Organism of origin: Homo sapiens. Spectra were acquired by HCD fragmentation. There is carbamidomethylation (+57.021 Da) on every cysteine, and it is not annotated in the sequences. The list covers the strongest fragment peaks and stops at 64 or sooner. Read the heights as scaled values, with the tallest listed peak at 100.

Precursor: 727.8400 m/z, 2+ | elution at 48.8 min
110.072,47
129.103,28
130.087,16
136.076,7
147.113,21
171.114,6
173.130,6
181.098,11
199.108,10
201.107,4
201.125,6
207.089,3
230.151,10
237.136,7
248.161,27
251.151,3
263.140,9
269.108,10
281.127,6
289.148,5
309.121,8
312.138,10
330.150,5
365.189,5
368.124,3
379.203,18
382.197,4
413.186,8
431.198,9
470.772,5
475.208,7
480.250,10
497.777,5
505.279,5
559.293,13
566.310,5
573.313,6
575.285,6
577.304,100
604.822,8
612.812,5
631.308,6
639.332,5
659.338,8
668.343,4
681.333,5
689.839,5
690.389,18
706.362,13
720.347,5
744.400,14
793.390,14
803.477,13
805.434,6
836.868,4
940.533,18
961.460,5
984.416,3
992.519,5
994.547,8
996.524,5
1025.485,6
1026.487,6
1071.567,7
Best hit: DDHM(+15.99)HLIPTMTK
Confidence: 90%
Modified residues: oxidation on M4; Backbone bonds with an ion: 10 of 11; Protein match: Protein FAM136A (FAM136A, Q96C01); Order not fixed by the main ion series: none
Matched peaks: {"147.113": "y1", "248.161": "y2", "379.203": "y3", "480.250": "y4", "577.304": "y5", "690.389": "y6", "803.477": "y7", "940.533": "y8", "470.772": "y8(2+)", "612.812": "y10(2+)", "368.124": "b3", "129.103": "y1-H2O", "130.087": "y1-NH3", "230.151": "y2-H2O", "559.293": "y5-H2O", "171.114": "internal PT-CO", "181.098": "internal PT-H2O", "199.108": "internal PT", "251.151": "internal HL", "312.138": "internal PTM-H2O", "330.150": "internal PTM", "431.198": "internal PTMT", "110.072": "immonium H"}